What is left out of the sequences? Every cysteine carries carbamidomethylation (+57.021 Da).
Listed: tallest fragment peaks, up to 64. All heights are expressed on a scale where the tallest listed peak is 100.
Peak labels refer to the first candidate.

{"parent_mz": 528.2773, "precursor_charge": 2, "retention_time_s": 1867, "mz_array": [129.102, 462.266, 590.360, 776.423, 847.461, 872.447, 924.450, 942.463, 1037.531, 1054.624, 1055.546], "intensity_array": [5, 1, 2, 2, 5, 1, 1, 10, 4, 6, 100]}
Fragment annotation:
  462.266 y(4)
  590.360 y(5)
  776.423 y(7)
  847.461 y(8)
  924.450 b(9)
  1055.546 p
Candidate: (-17.03)-QPAGEKRSSL (90%)
Intensity explained: 82%
Cleavages seen: 5 of 9
From protein: Dynein axonemal assembly factor 9 (DNAAF9, Q5TEA3)
Order not shown by the fragments: Q1-P2, G4-E5, R7-S9

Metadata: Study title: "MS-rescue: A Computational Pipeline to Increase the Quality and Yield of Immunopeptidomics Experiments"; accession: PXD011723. The biological source of the sample is Homo sapiens. The peptides were measured without protease digestion. Analysis was carried out on Orbitrap Fusion Lumos.